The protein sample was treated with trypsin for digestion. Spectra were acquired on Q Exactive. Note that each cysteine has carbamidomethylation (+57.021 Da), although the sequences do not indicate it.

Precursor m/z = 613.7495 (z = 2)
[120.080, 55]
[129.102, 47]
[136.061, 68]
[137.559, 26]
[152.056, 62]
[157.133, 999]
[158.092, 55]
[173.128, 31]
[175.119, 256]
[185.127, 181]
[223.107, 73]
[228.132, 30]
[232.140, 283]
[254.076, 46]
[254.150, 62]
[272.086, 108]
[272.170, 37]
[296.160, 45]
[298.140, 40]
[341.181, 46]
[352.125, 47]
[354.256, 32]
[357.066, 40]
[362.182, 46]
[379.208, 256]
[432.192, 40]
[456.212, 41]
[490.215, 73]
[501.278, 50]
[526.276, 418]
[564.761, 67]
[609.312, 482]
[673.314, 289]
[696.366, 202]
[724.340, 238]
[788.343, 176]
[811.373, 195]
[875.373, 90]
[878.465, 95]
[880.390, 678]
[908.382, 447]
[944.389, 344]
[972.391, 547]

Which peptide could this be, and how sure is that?
AIS(+79.97)SDM(+15.99)FFGR (firm)

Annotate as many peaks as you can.
a2 (157.133) | y5-CH4SO (609.312) | y4 (526.276) | y8-H3PO4 (944.389) | y5 (673.314) | y2 (232.140) | y1 (175.119) | y3 (379.208) | y6-CH4SO (724.340) | y7-CH4SO (811.373) | b2 (185.127) | y6 (788.343) | y7 (875.373) | p-H3PO4²⁺ (564.761) | b3-H3PO4 (254.150) | y1-NH3 (158.092) | immonium F (120.080) | b3 (352.125) | y3-NH3 (362.182) | b4-H3PO4 (341.181) | b5-H3PO4 (456.212)